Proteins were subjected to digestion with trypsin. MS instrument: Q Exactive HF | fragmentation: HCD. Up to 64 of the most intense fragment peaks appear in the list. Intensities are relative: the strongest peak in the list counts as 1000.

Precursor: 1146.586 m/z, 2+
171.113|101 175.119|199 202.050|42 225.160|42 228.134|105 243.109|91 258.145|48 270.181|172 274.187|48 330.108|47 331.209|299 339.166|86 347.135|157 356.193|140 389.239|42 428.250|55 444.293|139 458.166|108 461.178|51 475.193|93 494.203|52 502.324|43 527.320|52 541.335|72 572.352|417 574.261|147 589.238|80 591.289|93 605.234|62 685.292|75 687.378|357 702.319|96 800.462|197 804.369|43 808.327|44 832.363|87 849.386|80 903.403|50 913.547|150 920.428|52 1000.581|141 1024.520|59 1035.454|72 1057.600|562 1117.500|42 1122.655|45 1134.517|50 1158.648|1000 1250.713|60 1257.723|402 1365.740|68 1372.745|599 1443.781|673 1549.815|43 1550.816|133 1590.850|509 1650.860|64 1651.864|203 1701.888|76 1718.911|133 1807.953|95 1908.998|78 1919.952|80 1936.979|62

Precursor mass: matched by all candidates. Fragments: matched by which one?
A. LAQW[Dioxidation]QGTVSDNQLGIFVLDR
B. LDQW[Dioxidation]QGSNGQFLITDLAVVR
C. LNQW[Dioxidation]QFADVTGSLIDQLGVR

C, sequence LNQW[Dioxidation]QFADVTGSLIDQLGVR. For the b and y ions, the match counts are 1 for A, 3 for B and 25 for C.

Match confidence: fairly high, 90%
Identified fragments: int LG = 171.113, y_1 = 175.119, b_2 = 228.134, int NQ = 243.109, int VTG = 258.145, int LGV = 270.181, y_2 = 274.187, y_3 = 331.209, b_3-NH3 = 339.166, int QW[Dioxidation] = 347.135, b_3 = 356.193, y_4 = 444.293, int NQW[Dioxidation] = 461.178, int QW[Dioxidation]Q = 475.193, int W[Dioxidation]QF = 494.203, y_5 = 572.352, b_4 = 574.261, int NQW[Dioxidation]Q = 589.238, b_5-NH3 = 685.292, y_6 = 687.378, b_5 = 702.319, y_7 = 800.462, b_6-NH3 = 832.363, b_6 = 849.386, b_7-NH3 = 903.403, y_8 = 913.547, b_7 = 920.428, y_9 = 1000.581, b_8 = 1035.454, y_10 = 1057.600, b_9-NH3 = 1117.500, b_9 = 1134.517, y_11 = 1158.648, y_12 = 1257.723, y_13 = 1372.745, y_14 = 1443.781, y_15 = 1590.850, y_16-NH3 = 1701.888, y_16 = 1718.911, y_17-NH3 = 1919.952, y_17 = 1936.979